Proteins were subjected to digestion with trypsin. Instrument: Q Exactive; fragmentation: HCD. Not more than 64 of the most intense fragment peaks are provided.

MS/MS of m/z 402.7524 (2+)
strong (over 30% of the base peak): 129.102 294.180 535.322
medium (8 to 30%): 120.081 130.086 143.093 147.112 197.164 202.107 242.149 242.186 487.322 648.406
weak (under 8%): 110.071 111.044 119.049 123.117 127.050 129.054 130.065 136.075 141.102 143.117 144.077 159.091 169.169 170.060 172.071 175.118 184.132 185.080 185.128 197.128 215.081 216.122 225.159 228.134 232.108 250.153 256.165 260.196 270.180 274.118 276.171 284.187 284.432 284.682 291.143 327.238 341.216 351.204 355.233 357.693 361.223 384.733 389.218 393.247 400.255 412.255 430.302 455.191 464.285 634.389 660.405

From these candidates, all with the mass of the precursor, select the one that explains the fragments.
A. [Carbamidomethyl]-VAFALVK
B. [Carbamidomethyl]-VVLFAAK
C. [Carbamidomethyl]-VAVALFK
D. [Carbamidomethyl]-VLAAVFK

Candidate D, [Carbamidomethyl]-VLAAVFK. Matching b and y ions: 4 for A, 3 for B, 4 for C and 9 for D.

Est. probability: 0.90
Identified fragments:
120.081 imm(F)
129.102 a1
130.086 y1-NH3
147.112 y1
185.128 internal LA
242.149 internal AAV
242.186 a2
256.165 internal LAA
270.180 b2
276.171 y2-H2O
294.180 y2
341.216 b3
355.233 internal LAAV
389.218 internal AAVF
393.247 y3
412.255 b4
464.285 y4
535.322 y5
648.406 y6